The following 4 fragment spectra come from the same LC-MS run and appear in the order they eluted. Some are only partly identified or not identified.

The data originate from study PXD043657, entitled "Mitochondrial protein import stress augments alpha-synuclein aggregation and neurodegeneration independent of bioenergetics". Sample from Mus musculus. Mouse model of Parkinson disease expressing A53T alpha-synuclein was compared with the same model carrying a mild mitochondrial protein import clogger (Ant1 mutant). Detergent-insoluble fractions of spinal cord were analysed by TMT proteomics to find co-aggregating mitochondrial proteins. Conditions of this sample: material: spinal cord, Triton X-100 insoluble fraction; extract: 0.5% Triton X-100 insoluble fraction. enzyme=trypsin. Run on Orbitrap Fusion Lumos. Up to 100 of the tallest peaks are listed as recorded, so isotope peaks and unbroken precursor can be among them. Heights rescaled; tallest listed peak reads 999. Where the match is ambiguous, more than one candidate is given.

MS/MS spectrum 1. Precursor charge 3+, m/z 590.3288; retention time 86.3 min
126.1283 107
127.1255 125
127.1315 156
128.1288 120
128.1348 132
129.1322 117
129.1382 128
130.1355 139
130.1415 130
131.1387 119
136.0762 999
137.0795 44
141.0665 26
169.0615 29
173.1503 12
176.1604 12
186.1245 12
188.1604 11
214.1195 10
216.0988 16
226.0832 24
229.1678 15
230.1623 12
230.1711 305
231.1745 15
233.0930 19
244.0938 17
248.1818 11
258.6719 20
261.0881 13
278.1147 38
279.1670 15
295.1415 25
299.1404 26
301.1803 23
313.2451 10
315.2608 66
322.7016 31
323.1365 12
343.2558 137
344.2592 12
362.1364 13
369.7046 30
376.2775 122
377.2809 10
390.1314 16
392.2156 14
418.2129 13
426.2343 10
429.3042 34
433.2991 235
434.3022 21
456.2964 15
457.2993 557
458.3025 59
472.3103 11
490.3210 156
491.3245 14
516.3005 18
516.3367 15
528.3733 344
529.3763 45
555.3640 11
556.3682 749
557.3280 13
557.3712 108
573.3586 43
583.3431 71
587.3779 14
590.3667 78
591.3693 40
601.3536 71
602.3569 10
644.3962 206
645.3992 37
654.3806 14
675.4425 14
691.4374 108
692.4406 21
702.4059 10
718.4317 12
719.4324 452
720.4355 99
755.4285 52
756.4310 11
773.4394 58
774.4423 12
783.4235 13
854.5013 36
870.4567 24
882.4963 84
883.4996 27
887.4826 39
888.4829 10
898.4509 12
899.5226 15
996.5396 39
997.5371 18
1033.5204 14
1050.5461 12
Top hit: [+229.1629]-INVYYNEAT[-18.0106]GGK[+229.1629]
Conf.: probable
Modifications: a TMT 6/10/11-plex tag on the N-terminus, dehydration on T9 and a TMT 6/10/11-plex tag on K12
Elemental formula: C75[13C]8H127N17[15N]2O23
Bond coverage: 11 of 11
Species: Mus musculus
Interpreted peaks: [(126.13, "reporter ion"), (127.13, "reporter ion"), (127.13, "reporter ion"), (128.13, "reporter ion"), (128.13, "reporter ion"), (129.13, "reporter ion"), (129.14, "reporter ion"), (130.14, "reporter ion"), (130.14, "reporter ion"), (131.14, "reporter ion"), (136.08, "immonium Y"), (137.08, "immonium Y+i"), (141.07, "internal-T[-18.0106]G"), (186.12, "internal-NV-CO"), (214.12, "internal-NV"), (216.10, "internal-NE-CO"), (226.08, "internal-NE-H2O"), (230.17, "intact tag"), (231.17, "intact tag+i"), (244.09, "internal-NE"), (278.11, "internal-YN"), (315.26, "a1"), (322.70, "y5²⁺"), (343.26, "b1"), (344.26, "b1+i"), (376.28, "y1"), (377.28, "y1+i"), (429.30, "a2"), (433.30, "y2"), (434.30, "y2+i"), (457.30, "b2"), (458.30, "b2+i"), (472.31, "y3-H2O"), (490.32, "y3"), (491.32, "y3+i"), (528.37, "a3"), (529.38, "a3+i"), (556.37, "b3"), (557.37, "b3+i"), (573.36, "y4"), (644.40, "y5"), (645.40, "y5+i"), (691.44, "a4"), (692.44, "a4+i"), (702.41, "b4-NH3"), (719.43, "b4"), (720.44, "b4+i"), (755.43, "y6-H2O"), (756.43, "y6-H2O+i"), (773.44, "y6"), (774.44, "y6+i"), (854.50, "a5"), (870.46, "y7-NH3"), (882.50, "b5"), (883.50, "b5+i"), (887.48, "y7"), (888.48, "y7+i"), (996.54, "b6"), (997.54, "b6+i"), (1033.52, "y8-NH3"), (1050.55, "y8")]

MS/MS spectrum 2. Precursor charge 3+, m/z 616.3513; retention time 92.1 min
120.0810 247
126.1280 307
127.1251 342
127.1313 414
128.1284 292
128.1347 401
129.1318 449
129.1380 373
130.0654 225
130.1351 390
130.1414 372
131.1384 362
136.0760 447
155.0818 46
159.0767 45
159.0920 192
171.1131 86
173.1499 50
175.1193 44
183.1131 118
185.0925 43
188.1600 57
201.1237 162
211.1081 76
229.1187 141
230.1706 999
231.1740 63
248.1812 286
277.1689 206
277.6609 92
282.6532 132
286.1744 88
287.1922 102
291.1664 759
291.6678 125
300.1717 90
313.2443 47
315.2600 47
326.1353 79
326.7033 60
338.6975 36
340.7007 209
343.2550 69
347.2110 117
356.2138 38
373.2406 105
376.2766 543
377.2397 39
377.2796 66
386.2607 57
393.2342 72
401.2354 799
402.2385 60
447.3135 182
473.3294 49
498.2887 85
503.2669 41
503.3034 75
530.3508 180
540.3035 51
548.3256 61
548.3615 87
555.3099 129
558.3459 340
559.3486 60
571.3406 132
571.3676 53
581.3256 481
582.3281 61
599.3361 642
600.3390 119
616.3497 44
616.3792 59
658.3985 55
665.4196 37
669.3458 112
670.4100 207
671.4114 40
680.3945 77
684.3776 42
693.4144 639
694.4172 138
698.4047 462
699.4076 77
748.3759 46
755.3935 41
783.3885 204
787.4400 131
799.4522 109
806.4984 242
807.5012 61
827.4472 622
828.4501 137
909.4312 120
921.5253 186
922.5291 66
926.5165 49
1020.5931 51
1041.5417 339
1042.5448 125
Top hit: no confident match

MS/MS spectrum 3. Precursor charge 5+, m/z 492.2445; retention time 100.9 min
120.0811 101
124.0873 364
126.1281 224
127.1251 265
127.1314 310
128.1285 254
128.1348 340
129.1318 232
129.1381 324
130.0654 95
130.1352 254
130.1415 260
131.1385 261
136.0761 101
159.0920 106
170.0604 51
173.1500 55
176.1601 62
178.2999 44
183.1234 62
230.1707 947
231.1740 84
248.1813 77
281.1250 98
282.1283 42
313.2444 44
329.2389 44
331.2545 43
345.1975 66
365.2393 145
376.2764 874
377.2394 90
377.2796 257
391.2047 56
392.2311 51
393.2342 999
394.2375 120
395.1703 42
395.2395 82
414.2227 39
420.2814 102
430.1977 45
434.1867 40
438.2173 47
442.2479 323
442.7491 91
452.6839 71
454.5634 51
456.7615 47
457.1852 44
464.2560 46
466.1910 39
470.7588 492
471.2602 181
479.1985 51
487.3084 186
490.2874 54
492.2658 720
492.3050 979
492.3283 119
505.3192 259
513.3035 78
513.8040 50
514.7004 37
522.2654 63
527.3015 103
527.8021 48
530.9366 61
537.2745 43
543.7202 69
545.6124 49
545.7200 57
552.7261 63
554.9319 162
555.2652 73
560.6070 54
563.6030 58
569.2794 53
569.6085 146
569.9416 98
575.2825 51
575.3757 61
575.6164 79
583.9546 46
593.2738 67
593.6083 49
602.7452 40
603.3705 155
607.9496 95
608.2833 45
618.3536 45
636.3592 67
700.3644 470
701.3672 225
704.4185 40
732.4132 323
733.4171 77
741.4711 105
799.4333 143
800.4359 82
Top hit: [+229.1629]-YPIEHGIITNWDDMEK[+229.1629] and a calcium ion in place of two protons (+37.947 Da), position not fixed by the fragments
Conf.: probable
Interpreted peaks: [(126.13, "reporter ion"), (127.13, "reporter ion"), (127.13, "reporter ion"), (128.13, "reporter ion"), (128.13, "reporter ion"), (129.13, "reporter ion"), (129.14, "reporter ion"), (130.14, "reporter ion"), (130.14, "reporter ion"), (131.14, "reporter ion"), (136.08, "immonium Y"), (159.09, "immonium W"), (230.17, "intact tag"), (231.17, "intact tag+i"), (365.24, "a1"), (376.28, "y1"), (377.28, "y1+i"), (393.23, "b1"), (394.24, "b1+i"), (395.17, "y4²⁺"), (452.68, "y5²⁺"), (487.31, "y2-H2O"), (490.29, "b2"), (505.32, "y2"), (545.72, "y6²⁺"), (575.38, "a3"), (602.75, "y7²⁺"), (603.37, "b3"), (618.35, "y3-H2O"), (636.36, "y3"), (704.42, "a4"), (732.41, "b4"), (733.42, "b4+i")]

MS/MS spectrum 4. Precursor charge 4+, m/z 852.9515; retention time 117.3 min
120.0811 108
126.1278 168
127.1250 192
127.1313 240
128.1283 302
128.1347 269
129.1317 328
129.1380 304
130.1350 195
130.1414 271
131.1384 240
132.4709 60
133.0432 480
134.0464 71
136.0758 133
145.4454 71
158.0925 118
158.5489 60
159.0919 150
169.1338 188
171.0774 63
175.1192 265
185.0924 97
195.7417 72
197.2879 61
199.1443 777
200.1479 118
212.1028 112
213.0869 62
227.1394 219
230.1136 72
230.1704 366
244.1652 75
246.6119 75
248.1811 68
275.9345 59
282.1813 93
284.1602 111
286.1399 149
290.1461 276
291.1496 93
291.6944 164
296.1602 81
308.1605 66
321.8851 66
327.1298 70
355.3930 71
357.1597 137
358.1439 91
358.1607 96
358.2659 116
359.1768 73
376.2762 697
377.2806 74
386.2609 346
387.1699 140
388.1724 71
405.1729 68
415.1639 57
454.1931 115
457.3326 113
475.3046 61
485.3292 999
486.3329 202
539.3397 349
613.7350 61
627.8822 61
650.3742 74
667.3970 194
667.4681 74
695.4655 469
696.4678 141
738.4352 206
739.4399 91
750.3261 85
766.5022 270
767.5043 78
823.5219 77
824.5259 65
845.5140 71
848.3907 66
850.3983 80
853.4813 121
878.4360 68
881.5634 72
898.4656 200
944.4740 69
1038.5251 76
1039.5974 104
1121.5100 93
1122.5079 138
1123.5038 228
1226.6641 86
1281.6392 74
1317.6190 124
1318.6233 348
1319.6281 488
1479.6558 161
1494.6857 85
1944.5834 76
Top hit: [+229.1629]-GVVPLAGTDGETTTQ[+0.9840]GLDGLLERC[+57.0215]AQYK[+229.1629]
Conf.: favoured
Lower-ranked matches: [+229.1629]-GVVPLAGTDGETTTQGLDGLLERC[+57.0215]AQYK[+229.1629] at M+1 (outside chance)
A deamidated peptide is hard to tell from a heavier isotope of the unmodified one.
Species: Mus musculus
Interpreted peaks for the leading candidate: [(126.13, "reporter ion"), (127.13, "reporter ion"), (127.13, "reporter ion"), (128.13, "reporter ion"), (128.13, "reporter ion"), (129.13, "reporter ion"), (129.14, "reporter ion"), (130.14, "reporter ion"), (130.14, "reporter ion"), (131.14, "reporter ion"), (133.04, "immonium C(cam)"), (134.05, "immonium C(cam)+i"), (136.08, "immonium Y"), (212.10, "internal-AGT-H2O"), (230.11, "internal-AGT"), (230.17, "intact tag"), (282.18, "internal-PLA"), (286.14, "internal-GLD"), (358.27, "a2"), (376.28, "y1"), (377.28, "y1+i"), (386.26, "b2"), (457.33, "a3"), (485.33, "b3"), (486.33, "b3+i"), (539.34, "y2"), (650.37, "y3-NH3"), (667.40, "y3"), (667.47, "a5"), (695.47, "b5"), (696.47, "b5+i"), (738.44, "y4"), (739.44, "y4+i"), (766.50, "b6"), (767.50, "b6+i"), (823.52, "b7"), (824.53, "b7+i"), (898.47, "y5"), (1039.60, "b9")]